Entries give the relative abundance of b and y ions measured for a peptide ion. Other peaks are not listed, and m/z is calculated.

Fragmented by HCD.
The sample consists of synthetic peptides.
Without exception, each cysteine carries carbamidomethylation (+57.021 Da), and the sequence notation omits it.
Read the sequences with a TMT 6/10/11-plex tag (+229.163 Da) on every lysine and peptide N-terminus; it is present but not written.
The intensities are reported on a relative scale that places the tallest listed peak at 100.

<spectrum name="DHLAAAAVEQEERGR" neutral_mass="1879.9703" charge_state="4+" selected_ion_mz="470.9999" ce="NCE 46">
<ms2>
  <ion moz="175.119" intensity="10.0" assignment="y1"/>
  <ion moz="194.624" intensity="3.0" assignment="y3^2"/>
  <ion moz="232.140" intensity="10.0" assignment="y2"/>
  <ion moz="241.632" intensity="28.0" assignment="b2^2"/>
  <ion moz="259.146" intensity="4.0" assignment="y4^2"/>
  <ion moz="298.174" intensity="9.0" assignment="b3^2"/>
  <ion moz="333.692" intensity="11.0" assignment="b4^2"/>
  <ion moz="345.197" intensity="64.0" assignment="b1"/>
  <ion moz="369.211" intensity="7.0" assignment="b5^2"/>
  <ion moz="387.696" intensity="5.0" assignment="y6^2"/>
  <ion moz="388.242" intensity="3.0" assignment="y3"/>
  <ion moz="404.729" intensity="2.0" assignment="b6^2"/>
  <ion moz="452.218" intensity="4.0" assignment="y7^2"/>
  <ion moz="482.256" intensity="100.0" assignment="b2"/>
  <ion moz="501.752" intensity="4.0" assignment="y8^2"/>
  <ion moz="517.284" intensity="2.0" assignment="y4"/>
  <ion moz="537.270" intensity="6.0" assignment="y9^2"/>
  <ion moz="572.789" intensity="5.0" assignment="y10^2"/>
  <ion moz="595.340" intensity="3.0" assignment="b3"/>
  <ion moz="608.307" intensity="5.0" assignment="y11^2"/>
  <ion moz="643.826" intensity="3.0" assignment="y12^2"/>
  <ion moz="666.377" intensity="1.0" assignment="b4"/>
  <ion moz="903.428" intensity="1.0" assignment="y7"/>
</ms2>
</spectrum>

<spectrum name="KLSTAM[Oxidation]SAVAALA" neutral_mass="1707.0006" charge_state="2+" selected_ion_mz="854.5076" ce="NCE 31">
<ms2>
  <ion moz="203.139" intensity="3.0" assignment="y2"/>
  <ion moz="553.836" intensity="5.0" assignment="b6^2"/>
  <ion moz="587.428" intensity="1.0" assignment="b1"/>
  <ion moz="597.352" intensity="13.0" assignment="b7^2"/>
  <ion moz="632.870" intensity="53.0" assignment="b8^2"/>
  <ion moz="682.405" intensity="72.0" assignment="b9^2"/>
  <ion moz="717.923" intensity="100.0" assignment="b10^2"/>
  <ion moz="753.442" intensity="77.0" assignment="b11^2"/>
  <ion moz="809.984" intensity="11.0" assignment="b12^2"/>
  <ion moz="959.629" intensity="1.0" assignment="b5"/>
  <ion moz="1264.734" intensity="2.0" assignment="b8"/>
  <ion moz="1363.802" intensity="2.0" assignment="b9"/>
</ms2>
</spectrum>

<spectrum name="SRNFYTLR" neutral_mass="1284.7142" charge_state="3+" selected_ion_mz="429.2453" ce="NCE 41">
<ms2>
  <ion moz="175.119" intensity="100.0" assignment="y1"/>
  <ion moz="237.155" intensity="25.0" assignment="b2^2"/>
  <ion moz="288.203" intensity="22.0" assignment="y2"/>
  <ion moz="294.177" intensity="19.0" assignment="b3^2"/>
  <ion moz="317.202" intensity="15.0" assignment="b1"/>
  <ion moz="367.711" intensity="20.0" assignment="b4^2"/>
  <ion moz="389.251" intensity="61.0" assignment="y3"/>
  <ion moz="449.243" intensity="14.0" assignment="b5^2"/>
  <ion moz="473.303" intensity="5.0" assignment="b2"/>
  <ion moz="499.766" intensity="4.0" assignment="b6^2"/>
  <ion moz="552.314" intensity="54.0" assignment="y4"/>
  <ion moz="699.382" intensity="22.0" assignment="y5"/>
  <ion moz="734.415" intensity="5.0" assignment="b4"/>
  <ion moz="813.425" intensity="27.0" assignment="y6"/>
  <ion moz="897.478" intensity="3.0" assignment="b5"/>
</ms2>
</spectrum>

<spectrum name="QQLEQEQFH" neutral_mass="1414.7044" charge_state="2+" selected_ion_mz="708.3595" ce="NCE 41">
<ms2>
  <ion moz="156.077" intensity="100.0" assignment="y1"/>
  <ion moz="303.145" intensity="14.0" assignment="y2"/>
  <ion moz="358.229" intensity="29.0" assignment="b1"/>
  <ion moz="486.287" intensity="48.0" assignment="b2"/>
  <ion moz="599.371" intensity="28.0" assignment="b3"/>
  <ion moz="728.414" intensity="39.0" assignment="b4"/>
  <ion moz="856.473" intensity="22.0" assignment="b5"/>
  <ion moz="985.515" intensity="17.0" assignment="b6"/>
  <ion moz="1113.574" intensity="5.0" assignment="b7"/>
</ms2>
</spectrum>

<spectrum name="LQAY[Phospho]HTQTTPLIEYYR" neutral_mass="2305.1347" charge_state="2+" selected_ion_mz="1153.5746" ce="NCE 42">
<ms2>
  <ion moz="175.119" intensity="63.0" assignment="y1"/>
  <ion moz="338.182" intensity="12.0" assignment="y2"/>
  <ion moz="343.254" intensity="92.0" assignment="b1"/>
  <ion moz="471.313" intensity="100.0" assignment="b2"/>
  <ion moz="501.246" intensity="39.0" assignment="y3"/>
  <ion moz="542.350" intensity="60.0" assignment="b3"/>
  <ion moz="630.288" intensity="14.0" assignment="y4"/>
  <ion moz="743.372" intensity="9.0" assignment="y5"/>
  <ion moz="785.380" intensity="27.0" assignment="b4"/>
  <ion moz="922.439" intensity="11.0" assignment="b5"/>
  <ion moz="953.509" intensity="29.0" assignment="y7"/>
  <ion moz="1023.486" intensity="4.0" assignment="b6"/>
  <ion moz="1054.557" intensity="10.0" assignment="y8"/>
  <ion moz="1155.604" intensity="12.0" assignment="y9"/>
  <ion moz="1283.663" intensity="7.0" assignment="y10"/>
  <ion moz="1384.711" intensity="10.0" assignment="y11"/>
  <ion moz="1521.770" intensity="6.0" assignment="y12"/>
</ms2>
</spectrum>